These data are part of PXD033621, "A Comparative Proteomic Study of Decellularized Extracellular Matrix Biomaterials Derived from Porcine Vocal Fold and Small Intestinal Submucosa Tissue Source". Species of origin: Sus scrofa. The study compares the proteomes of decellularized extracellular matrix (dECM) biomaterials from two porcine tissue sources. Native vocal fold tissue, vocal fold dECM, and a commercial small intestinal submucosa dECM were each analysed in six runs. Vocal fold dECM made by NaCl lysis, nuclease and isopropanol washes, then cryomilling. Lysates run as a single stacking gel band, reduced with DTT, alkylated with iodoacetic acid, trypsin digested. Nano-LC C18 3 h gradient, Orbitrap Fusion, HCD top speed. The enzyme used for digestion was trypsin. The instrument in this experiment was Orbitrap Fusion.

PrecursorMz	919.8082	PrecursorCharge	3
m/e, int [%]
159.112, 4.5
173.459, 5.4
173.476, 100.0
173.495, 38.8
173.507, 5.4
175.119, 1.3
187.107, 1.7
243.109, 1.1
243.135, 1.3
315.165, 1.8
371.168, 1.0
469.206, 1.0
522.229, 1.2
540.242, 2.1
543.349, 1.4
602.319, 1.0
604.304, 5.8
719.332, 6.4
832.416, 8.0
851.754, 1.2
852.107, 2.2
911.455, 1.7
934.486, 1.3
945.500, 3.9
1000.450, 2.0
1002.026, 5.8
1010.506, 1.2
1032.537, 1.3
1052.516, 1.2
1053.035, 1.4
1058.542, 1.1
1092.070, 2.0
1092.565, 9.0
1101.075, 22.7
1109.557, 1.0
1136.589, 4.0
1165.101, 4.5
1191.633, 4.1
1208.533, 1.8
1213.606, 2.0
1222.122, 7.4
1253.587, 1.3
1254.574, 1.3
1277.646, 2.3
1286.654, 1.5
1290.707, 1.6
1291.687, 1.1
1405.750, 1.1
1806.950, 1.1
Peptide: SVQNGAPTPVSGEKDVVFLIDGSEGVR (secure, 99%)
Mods: none | Formula: C119H193N33O42 | Calculated monoisotopic mass: 2756.3981 Da | Bond coverage: 15 of 26 | Observed mass: 2756.403 Da
Labelled peaks: 159.11 is a2, 175.12 is y1, 187.11 is b2, 243.11 is int. NGA, 315.17 is b3, 371.17 is int. QNGA, 469.21 is b5-NH3, 540.24 is b6-NH3, 604.30 is y6, 719.33 is y7, 832.42 is y8, 945.50 is y9, 1002.03 is y19 2+, 1092.07 is y21-H2O 2+, 1092.57 is y10, 1101.08 is y21 2+, 1136.59 is y22 2+, 1165.10 is y23 2+, 1191.63 is y11, 1213.61 is y24-NH3 2+, 1222.12 is y24 2+, 1277.65 is y25-NH3 2+, 1290.71 is y12, 1405.75 is y13